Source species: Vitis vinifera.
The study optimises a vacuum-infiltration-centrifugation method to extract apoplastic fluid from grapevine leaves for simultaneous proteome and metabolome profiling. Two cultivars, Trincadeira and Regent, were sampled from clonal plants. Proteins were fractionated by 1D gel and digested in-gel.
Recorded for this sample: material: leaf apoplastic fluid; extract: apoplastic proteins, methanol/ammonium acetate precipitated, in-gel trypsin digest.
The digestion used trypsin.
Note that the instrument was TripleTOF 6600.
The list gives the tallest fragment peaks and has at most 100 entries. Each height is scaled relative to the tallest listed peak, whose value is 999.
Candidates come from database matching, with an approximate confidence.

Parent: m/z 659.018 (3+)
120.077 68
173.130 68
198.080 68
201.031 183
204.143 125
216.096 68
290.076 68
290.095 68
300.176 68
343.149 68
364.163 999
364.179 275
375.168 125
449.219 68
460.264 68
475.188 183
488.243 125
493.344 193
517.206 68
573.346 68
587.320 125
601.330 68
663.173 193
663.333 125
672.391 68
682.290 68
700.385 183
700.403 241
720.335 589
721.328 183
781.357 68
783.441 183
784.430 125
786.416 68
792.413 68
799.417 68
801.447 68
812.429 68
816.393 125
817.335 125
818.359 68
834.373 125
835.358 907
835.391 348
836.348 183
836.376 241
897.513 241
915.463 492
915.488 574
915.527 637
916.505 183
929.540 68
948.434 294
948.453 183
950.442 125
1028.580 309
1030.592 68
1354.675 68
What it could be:
1. VPGYGLITNIINGGIEC[Carbamidomethyl]GK: 99%
Formula: C87H143N23O27S | Matched intensity: 40% | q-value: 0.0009 | Observed mass: 1974.032 Da
Peak annotations: y3 at 364.16 | y7 at 720.34 | b9 at 915.49 | b10 at 1028.58 | b7 at 700.40 | y4-H2O at 475.19 | y7 M+1 at 721.33 | b8-H2O at 783.44 | b9 M+1 at 916.51 | PGYG internal at 375.17 | PGYGL internal at 488.24 | b6 at 587.32 | y6 at 663.33 | y8-NH3 at 817.34 | y8 at 834.37 | PGYGLI internal at 601.33 | b8 at 801.45